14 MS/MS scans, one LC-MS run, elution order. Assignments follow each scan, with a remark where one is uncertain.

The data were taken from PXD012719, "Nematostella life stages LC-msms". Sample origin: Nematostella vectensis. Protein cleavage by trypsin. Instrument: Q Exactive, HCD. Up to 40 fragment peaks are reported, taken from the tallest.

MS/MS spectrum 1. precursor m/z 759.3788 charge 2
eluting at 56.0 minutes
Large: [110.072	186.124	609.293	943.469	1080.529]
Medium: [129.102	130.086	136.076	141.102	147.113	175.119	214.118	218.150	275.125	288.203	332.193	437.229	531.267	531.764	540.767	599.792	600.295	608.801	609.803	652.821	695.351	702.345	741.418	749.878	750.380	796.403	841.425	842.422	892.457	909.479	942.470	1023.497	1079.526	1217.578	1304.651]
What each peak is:
imm(H) 110.072
y1-H2O 129.102
y1-NH3 130.086
imm(Y) 136.076
y1 147.113
a2 186.124
b2 214.118
y2 218.150
y3 332.193
y12^2 652.821
y13^2 702.345
prec-H2O^2 750.380
y7 796.403
b9 892.457
y8 909.479
b10 1023.497
y12 1304.651
Peptide: [Carbamidomethyl]-GVNSGHLGLMYNAK
Certainty: 0.75
Close rivals: something else - 0.25
Observed mass: 1516.743 Da

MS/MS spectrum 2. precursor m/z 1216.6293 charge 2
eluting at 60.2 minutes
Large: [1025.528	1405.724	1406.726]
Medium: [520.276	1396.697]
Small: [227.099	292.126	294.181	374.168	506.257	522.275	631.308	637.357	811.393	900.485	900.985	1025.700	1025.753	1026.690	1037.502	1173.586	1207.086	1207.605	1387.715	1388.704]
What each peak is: nothing assigned
Peptide: unknown
Observed mass: 2431.244 Da

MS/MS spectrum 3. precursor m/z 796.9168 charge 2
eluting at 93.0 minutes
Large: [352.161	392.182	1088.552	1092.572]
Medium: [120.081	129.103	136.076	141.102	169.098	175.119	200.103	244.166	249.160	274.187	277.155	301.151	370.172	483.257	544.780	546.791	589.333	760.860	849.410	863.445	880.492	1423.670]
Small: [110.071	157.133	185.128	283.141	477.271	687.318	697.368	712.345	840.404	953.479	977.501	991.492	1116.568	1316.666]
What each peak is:
imm(F) 120.081
y1-H2O 129.103
imm(Y) 136.076
b2 200.103
y2 244.166
b3-H2O 283.141
b3 301.151
b4-H2O 370.172
b5-H2O 483.257
y9^2 546.791
y5 589.333
y12^2 697.368
y7 880.492
y8-H2O 977.501
y9 1092.572
Peptide: [Carbamyl]-GVTSLPDYKPTFPK
Certainty: 0.35
Close rivals: something else - 0.65
Observed mass: 1591.819 Da

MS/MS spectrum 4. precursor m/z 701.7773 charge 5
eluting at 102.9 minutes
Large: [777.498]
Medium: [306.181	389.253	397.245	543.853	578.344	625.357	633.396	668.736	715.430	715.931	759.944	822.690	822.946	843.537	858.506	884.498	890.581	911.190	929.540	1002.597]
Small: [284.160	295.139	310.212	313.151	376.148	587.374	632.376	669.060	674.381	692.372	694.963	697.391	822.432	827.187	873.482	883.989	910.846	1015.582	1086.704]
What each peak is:
y5 632.376
y18^3 668.736
y12-NH3^2 674.381
y14^2 759.944
y24^3 910.846
y18^2 1002.597
y9 1015.582
Peptide: AQEDC[Carbamidomethyl]GILTEHFVPFLKPGHVIGTPKPLFQK with an M+1 precursor
Certainty: 0.60
Close rivals: something else - 0.40
Observed mass: 3503.850 Da (M+1 peak)

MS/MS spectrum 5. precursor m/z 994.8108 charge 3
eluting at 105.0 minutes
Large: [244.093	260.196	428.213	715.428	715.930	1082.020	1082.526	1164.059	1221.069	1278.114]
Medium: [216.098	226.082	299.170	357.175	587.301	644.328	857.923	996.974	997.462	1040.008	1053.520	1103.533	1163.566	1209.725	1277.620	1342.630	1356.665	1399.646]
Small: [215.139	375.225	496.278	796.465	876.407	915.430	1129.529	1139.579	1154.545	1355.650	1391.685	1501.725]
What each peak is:
internal NT 216.098
internal NE-H2O 226.082
internal NE 244.093
y2 260.196
b3 299.170
internal LNE 357.175
y3 375.225
b4 428.213
y5 587.301
y6 644.328
y16^2 857.923
b8 876.407
y17^2 915.430
y18^2 996.974
b19^2 1053.520
y20^2 1082.020
y20^2 M+1 1082.526
y10 1103.533
y21-H2O^2 1154.545
y21^2 1163.566
y21^2 M+1 1164.059
y22^2 1221.069
y23^2 1277.620
y23^2 M+1 1278.114
y14 1501.725
Peptide: ALNEIDYGIYDGRPVSDLNTMGPDDIK with an M+1 precursor
Certainty: 0.99
Formula: C129H201N33O46S
Calculated mass: 2980.4124 Da
Bonds covered: 16 of 26
Observed mass: 2981.411 Da (M+1 peak)

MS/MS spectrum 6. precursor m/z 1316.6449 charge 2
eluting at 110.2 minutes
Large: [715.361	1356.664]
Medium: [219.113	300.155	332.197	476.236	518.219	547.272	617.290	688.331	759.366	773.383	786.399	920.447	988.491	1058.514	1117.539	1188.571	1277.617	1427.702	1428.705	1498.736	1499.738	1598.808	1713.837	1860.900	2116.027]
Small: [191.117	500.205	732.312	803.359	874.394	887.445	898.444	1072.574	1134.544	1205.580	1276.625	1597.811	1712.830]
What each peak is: nothing assigned
Peptide: not identified
Observed mass: 2631.275 Da

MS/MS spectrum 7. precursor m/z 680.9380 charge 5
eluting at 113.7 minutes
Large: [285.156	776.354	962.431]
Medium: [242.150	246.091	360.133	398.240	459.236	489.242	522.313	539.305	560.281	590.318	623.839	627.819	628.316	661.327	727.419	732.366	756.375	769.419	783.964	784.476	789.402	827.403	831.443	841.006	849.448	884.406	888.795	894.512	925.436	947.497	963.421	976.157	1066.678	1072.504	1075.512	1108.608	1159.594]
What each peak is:
b2 246.091
y4 539.305
y22^3 888.795
y7 894.512
b27^3 1075.512
y9 1108.608
Peptide: NMDLC[Carbamidomethyl]TPLHHTWTYQALAHDVLELHLNR with an M+2 precursor
Certainty: 0.55
Close rivals: something else - 0.45
Observed mass: 3399.654 Da (M+2 peak)

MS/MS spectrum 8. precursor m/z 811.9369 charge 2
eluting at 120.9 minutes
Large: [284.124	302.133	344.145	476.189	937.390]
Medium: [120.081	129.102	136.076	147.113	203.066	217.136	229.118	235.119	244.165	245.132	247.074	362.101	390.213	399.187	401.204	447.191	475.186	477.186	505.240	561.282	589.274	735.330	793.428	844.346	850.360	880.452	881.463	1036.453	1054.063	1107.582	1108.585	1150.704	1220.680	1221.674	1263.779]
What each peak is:
imm(F) 120.081
y1-H2O 129.102
y1 147.113
b2 203.066
y2 244.165
b3-H2O 284.124
b3 302.133
b4 401.204
y7 793.428
y8 880.452
y8 M+1 881.463
y10 1107.582
y10 M+1 1108.585
y11 1220.680
y11 M+1 1221.674
Peptide: DSVVINLSPGFTFPK with an M+2 precursor
Certainty: 0.99
Formula: C76H117N17O22
Calculated mass: 1619.8559 Da
Bonds covered: 8 of 14
Observed mass: 1621.859 Da (M+2 peak)

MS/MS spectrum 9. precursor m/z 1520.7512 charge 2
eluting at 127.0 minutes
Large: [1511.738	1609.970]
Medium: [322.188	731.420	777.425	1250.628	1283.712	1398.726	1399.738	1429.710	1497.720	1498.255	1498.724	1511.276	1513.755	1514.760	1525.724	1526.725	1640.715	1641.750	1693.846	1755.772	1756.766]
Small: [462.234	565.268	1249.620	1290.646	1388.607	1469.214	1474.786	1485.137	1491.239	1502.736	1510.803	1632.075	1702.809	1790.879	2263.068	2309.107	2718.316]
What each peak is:
y2 322.188
b4 462.234
y4 565.268
b6 731.420
y6 777.425
y10 1249.620
y10 M+1 1250.628
b11 1283.712
b12 1398.726
b12 M+1 1399.738
y24-NH3^2 1429.710
b13 1513.755
b13 M+1 1514.760
y12 1525.724
y12 M+1 1526.725
y14 1755.772
y14 M+1 1756.766
Peptide: YLNAIRPLINDDDFENTQELVNEFR with an M+2 precursor
Certainty: 0.85
Close rivals: something else - 0.15
Formula: C134H204N36O45
Calculated mass: 3037.4781 Da
Bonds covered: 9 of 24
Observed mass: 3039.488 Da (M+2 peak)

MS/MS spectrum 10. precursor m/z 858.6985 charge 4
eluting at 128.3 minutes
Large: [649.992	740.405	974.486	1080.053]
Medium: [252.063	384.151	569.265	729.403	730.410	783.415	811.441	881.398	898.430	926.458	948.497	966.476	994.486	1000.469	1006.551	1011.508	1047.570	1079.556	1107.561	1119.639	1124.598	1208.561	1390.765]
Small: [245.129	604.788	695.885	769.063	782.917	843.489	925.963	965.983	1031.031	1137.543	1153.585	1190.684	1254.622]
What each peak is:
internal FP 245.129
internal PGND 384.151
y19^3 649.992
y13^2 695.885
y7 740.405
y22^3 769.063
y15^2 782.917
y15^2 M+1 783.415
y8 811.441
b9-NH3 881.398
b9 898.430
y18^2 925.963
y18^2 M+1 926.458
y9 948.497
y19-NH3^2 965.983
y19-NH3^2 M+1 966.476
y19^2 974.486
b10-NH3 994.486
b10 1011.508
y20^2 1031.031
y10 1047.570
y21^2 1079.556
y21^2 M+1 1080.053
b11-NH3 1107.561
b11 1124.598
y13 1390.765
Peptide: LDNAVGNDVLLFPLPGNDSSPFVVHAPTGPVNR with an M+3 precursor
Certainty: 0.90
Formula: C154H238N42O47
Calculated mass: 3427.7525 Da
Bonds covered: 13 of 32
Observed mass: 3430.765 Da (M+3 peak)

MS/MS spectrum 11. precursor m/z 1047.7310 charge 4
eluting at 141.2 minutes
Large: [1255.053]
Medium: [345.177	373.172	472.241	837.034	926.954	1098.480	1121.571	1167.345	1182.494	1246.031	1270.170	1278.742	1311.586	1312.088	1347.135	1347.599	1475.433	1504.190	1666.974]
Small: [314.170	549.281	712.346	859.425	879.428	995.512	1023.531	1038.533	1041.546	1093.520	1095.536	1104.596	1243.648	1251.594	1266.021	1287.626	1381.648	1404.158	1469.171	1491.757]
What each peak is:
internal DVV 314.170
a4 345.177
b4 373.172
b5 472.241
y22^3 837.034
y19^2 1098.480
y22-H2O^2 1246.031
b12 1251.594
y22^2 1255.053
y23^2 1311.586
y23^2 M+1 1312.088
y13 1491.757
Peptide: ASDVVSFTELMAEIALPTDGNC[Carbamidomethyl]EEDIKELETADKDSDK with an M+2 precursor
Certainty: 0.35
Close rivals: ASDVVSFTELMAEIALPTDGN[Deamidated]C[Carbamidomethyl]EEDIKELETADKDSDK with an M+1 precursor - 0.25; something else - 0.40
Observed mass: 4186.895 Da (M+2 peak)

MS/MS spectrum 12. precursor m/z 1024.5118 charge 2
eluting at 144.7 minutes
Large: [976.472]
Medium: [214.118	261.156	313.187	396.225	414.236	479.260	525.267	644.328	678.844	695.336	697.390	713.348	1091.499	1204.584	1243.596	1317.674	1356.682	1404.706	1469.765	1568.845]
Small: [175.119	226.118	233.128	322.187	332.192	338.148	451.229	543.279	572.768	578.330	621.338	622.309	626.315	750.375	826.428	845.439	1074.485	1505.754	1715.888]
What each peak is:
y1 175.119
b2 214.118
b3 313.187
y2 322.187
b4-H2O 396.225
b4 414.236
y3 451.229
b5-H2O 525.267
b5 543.279
y5 621.338
b6-H2O 626.315
b6 644.328
b7-H2O 713.348
y6 750.375
b8-H2O 826.428
y8 976.472
y9-NH3 1074.485
y9 1091.499
y10 1204.584
y11 1317.674
y12 1404.706
y13 1505.754
Peptide: [Carbamyl]-GLVTETSLLDPEEGIEFR
Certainty: 0.90
Formula: C89H142N22O33
Calculated mass: 2047.0110 Da
Bonds covered: 14 of 17
Observed mass: 2047.009 Da

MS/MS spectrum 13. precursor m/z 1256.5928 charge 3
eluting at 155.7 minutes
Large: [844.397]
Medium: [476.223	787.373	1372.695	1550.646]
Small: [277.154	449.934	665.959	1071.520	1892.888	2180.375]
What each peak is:
b2 277.154
y3 476.223
y6 787.373
y7 844.397
y9 1071.520
b12 1550.646
y17 1892.888
Peptide: LYVYQYC[Carbamidomethyl]STDAWPLLGVSSNEFTNIGPVDWDR with an M+2 precursor
Certainty: 0.60
Close rivals: something else - 0.40
Observed mass: 3766.757 Da (M+2 peak)

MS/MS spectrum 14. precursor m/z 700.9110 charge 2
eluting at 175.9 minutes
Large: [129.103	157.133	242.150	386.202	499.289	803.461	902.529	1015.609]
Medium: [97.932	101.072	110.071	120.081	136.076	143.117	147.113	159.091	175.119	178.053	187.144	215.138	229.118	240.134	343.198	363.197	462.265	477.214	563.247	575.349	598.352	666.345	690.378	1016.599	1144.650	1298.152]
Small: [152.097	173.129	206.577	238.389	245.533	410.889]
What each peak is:
imm(Q) 101.072
y1 175.119
internal LD 229.118
b2-H2O 240.134
internal LQ 242.150
y3 363.197
b3 386.202
y4 462.265
b4 499.289
y5 575.349
b5 598.352
y6 690.378
y7 803.461
y8 902.529
y9 1015.609
Peptide: [Carbamyl]-TLQLVLDLVTSR
Certainty: 0.90
Formula: C61H109N17O20
Calculated mass: 1399.8035 Da
Bonds covered: 8 of 11
Observed mass: 1399.807 Da